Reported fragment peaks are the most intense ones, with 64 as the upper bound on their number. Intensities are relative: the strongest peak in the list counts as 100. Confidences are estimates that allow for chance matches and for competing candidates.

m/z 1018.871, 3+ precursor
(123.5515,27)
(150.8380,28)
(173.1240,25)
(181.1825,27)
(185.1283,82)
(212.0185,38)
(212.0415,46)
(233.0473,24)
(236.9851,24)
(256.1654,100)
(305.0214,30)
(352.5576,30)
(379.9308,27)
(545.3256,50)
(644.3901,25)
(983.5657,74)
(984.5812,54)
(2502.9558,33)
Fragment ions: 185.1283 -> b2 | 256.1654 -> b3 | 545.3256 -> y5 | 644.3901 -> y6 | 983.5657 -> y9
Candidate sequences:
* ALAIQPELM(ox)LFDEPTSALDPELVGEVLK (low)

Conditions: Sample from Bacillus subtilis subsp. subtilis str. 168. Conditions of this sample: strain: 168. Protease used: trypsin. These spectra were measured on Q Exactive.